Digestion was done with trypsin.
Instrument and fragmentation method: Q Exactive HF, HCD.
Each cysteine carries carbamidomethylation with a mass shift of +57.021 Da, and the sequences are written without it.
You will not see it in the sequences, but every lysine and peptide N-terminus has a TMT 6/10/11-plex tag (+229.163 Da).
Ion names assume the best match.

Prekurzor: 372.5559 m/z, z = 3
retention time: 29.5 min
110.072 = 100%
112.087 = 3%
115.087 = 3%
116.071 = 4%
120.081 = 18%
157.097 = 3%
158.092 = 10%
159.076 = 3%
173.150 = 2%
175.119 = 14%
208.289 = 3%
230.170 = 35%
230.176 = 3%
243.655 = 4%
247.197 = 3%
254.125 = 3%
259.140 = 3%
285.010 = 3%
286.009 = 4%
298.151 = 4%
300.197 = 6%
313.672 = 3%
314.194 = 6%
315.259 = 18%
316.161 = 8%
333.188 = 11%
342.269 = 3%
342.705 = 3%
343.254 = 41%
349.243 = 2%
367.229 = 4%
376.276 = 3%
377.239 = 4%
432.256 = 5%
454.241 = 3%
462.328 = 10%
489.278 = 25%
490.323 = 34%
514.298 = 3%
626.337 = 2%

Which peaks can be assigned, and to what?
110.072 imm(H)
112.087 imm(R-NH3)
120.081 imm(F)
157.097 internal GV
158.092 y1-NH3
159.076 internal GT
175.119 y1
230.170 intact tag
259.140 y2-NH3
313.672 y6 2+
314.194 b3 2+
315.259 a1
316.161 y3-NH3
333.188 y3
342.705 b4 2+
343.254 b1
432.256 y4
462.328 a2
489.278 y5
490.323 b2
626.337 y6

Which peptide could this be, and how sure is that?
IFHGVGTR
Confidence: 99%

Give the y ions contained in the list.
y1, y3, y4, y5 and y6.